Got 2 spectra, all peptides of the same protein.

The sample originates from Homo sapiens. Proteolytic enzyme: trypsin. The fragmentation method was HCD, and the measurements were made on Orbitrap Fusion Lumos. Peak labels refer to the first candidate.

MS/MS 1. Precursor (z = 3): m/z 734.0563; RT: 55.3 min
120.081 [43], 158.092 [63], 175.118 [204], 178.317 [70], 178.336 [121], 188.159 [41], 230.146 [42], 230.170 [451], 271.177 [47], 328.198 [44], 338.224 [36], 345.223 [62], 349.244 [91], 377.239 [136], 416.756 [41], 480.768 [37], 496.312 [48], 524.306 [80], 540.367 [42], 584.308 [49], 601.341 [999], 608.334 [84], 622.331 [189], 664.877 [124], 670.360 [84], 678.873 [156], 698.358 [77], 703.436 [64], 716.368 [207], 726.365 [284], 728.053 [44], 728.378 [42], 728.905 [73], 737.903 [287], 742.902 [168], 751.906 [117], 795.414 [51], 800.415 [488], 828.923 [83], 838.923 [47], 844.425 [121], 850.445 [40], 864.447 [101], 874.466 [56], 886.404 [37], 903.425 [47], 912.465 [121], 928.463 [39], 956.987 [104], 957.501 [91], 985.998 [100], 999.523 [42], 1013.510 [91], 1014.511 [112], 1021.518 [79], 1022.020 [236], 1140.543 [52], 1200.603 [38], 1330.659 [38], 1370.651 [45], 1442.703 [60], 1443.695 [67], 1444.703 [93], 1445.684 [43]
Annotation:
imm F: 120.081
y1-17: 158.092
y1: 175.118
whole tag: 230.170
y2-17: 271.177
y3-17: 328.198
y3: 345.223
a1: 349.244
b1: 377.239
a2: 496.312
b2: 524.306
y6-17: 584.308
y6: 601.341
b6^2: 622.331
b7-17^2: 670.360
b7^2: 678.873
y7: 716.368
b4: 726.365
precursor-18^3: 728.053
precursor-17^3: 728.378
y11^2: 737.903
b8^2: 742.902
y12^2: 795.414
b9^2: 800.415
b10^2: 828.923
y13^2: 838.923
y8: 844.425
b11^2: 864.447
b5: 886.404
y14^2: 912.465
b12^2: 928.463
b13^2: 956.987
y9: 957.501
Proposed sequence: [TMT6plex]-FFSDC[Carbamidomethyl]K[TMT6plex]IQN[Deamidated]GAQGIR (confidence 0.99)

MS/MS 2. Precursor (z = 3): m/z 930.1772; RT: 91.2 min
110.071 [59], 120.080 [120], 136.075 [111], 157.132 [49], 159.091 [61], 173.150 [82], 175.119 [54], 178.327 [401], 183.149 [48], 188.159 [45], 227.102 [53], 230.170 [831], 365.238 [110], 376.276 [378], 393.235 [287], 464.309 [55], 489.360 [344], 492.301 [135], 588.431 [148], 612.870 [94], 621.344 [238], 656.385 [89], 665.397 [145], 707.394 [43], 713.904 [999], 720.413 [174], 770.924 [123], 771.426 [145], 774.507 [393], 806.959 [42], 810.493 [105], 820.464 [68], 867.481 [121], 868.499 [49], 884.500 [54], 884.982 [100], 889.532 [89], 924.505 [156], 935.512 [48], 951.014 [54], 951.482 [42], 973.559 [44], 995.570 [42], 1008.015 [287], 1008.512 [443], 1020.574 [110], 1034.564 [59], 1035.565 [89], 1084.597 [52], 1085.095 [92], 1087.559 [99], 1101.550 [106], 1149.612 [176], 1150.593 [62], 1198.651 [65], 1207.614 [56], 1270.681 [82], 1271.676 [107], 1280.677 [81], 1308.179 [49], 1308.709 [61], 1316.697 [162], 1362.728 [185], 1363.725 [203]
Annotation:
imm F: 120.080
imm Y: 136.075
imm W: 159.091
whole tag: 230.170
a1: 365.238
y1: 376.276
b1: 393.235
a2: 464.309
y2: 489.360
b2: 492.301
y3: 588.431
b6^2: 612.870
b3: 621.344
b7^2: 656.385
internal FK[TMT6plex]SN[Deamidated]: 707.394
b8^2: 713.904
b4: 720.413
b9^2: 770.924
b9^2 13C: 771.426
y4: 774.507
b10^2: 820.464
b5: 867.481
b11^2: 884.982
y5: 889.532
precursor-17^3: 924.505
b13^2: 1008.015
b13^2 13C: 1008.512
y6: 1020.574
y14^2: 1084.597
y14^2 13C: 1085.095
y7: 1149.612
b15^2: 1150.593
y16^2: 1198.651
y9: 1362.728
y9 13C: 1363.725
Proposed sequence: [TMT6plex]-YVEVFK[TMT6plex]SN[Deamidated]NVEMDWVLK[TMT6plex] (confidence 0.95)

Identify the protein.
Heterogeneous nuclear ribonucleoprotein H (HNRNPH1, P31943).

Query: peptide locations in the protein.
FFSDCKIQNGAQGIR (30-44), YVEVFKSNNVEMDWVLK (82-98).

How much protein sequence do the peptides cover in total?
A total of 32 of 449 residues (7%).